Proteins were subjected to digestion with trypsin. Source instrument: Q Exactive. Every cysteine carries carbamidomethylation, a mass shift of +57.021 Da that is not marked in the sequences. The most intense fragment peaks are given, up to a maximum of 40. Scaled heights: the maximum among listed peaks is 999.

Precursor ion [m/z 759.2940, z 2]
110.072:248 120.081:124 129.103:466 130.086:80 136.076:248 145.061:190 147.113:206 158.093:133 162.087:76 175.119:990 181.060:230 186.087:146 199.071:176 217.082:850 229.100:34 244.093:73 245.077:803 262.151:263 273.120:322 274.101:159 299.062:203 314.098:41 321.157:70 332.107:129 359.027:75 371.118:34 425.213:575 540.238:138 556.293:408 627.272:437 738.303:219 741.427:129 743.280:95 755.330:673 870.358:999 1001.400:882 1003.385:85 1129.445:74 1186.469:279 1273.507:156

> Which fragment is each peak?
y1 +R at 175.119, y2 +S at 262.151, y3 +Y at 425.213, y4 +D at 540.238, y5 +S at 627.272, y6 +Q at 755.330, y7 +D at 870.358, y8 +M at 1001.400, y9 +Q at 1129.445, y10 +G at 1186.469, y11 +S at 1273.507, b2 +DE at 245.077, b3 +S at 332.107, y1-17 at 158.093, y6-17 at 738.303, b3-18 at 314.098, b4-18 at 371.118, a2 at 217.082, SG internal at 145.061, GQ internal at 186.087, DQ internal at 244.093, SGQ internal at 273.120, ESG internal at 274.101, immonium Y at 136.076

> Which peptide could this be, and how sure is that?
DESGQMDQSDYSR - almost certain

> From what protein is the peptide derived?
Probable dolichyl-diphosphooligosaccharide--protein glycosyltransferase subunit 3B (OST3B, Q9SYB5), residues 152 to 164 (not unique: other genes encoding it, 2).

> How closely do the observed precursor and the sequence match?
A theoretical m/z of 759.2941 puts the error at -0.1 ppm.

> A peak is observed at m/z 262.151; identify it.
The signal at m/z 262.151 is annotated y2: the last 2 residues (SR), charge 1+.

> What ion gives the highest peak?
m/z 870.358 is labelled y7, which refers to the last 7 residues (DQSDYSR), charge 1+.